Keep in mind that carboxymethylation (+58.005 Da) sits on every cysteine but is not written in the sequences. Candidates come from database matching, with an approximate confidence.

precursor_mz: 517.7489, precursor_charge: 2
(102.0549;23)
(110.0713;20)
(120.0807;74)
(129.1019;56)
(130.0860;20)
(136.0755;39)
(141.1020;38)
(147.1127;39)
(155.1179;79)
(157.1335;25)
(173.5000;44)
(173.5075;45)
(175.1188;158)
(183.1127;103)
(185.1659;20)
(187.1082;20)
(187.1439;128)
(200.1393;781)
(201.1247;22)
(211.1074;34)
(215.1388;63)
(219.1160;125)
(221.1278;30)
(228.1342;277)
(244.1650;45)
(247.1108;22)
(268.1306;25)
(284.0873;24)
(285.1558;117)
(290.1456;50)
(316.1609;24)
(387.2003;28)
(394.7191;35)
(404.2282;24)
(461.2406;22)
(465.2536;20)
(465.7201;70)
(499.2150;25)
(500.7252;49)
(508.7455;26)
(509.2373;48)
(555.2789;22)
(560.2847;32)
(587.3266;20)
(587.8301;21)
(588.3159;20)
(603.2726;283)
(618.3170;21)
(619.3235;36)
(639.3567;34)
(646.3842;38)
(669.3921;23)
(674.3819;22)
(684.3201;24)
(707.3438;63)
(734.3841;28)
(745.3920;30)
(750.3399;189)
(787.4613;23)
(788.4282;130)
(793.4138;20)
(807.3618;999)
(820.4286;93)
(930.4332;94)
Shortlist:
  NLGFSPEDR - high, 99%
Precursor mass error: +0.4 ppm | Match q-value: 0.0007 | Observed mass: 1033.483 Da | Residues whose order the peaks leave open: N1-L2, S5-E7
Explained peaks: y1 at 175.1188, y2 at 290.1456, y5 at 603.2726, y6 at 750.3399, y7 at 807.3618, b2 at 228.1342, b3 at 285.1558, y4-NH3 at 499.2150, b2-NH3 at 211.1074, b3-NH3 at 268.1306, a2 at 200.1393, parent-H2O^2+ at 508.7455, parent-NH3^2+ at 509.2373, Imm-E at 102.0549, Imm-F at 120.0807

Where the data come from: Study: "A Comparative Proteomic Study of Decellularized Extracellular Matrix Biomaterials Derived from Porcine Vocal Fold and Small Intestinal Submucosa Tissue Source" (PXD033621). The sample originates from Sus scrofa. The sample: material: vocal fold; treatment: decellularized. Proteins were proteolysed with trypsin. Spectra were acquired on Orbitrap Fusion.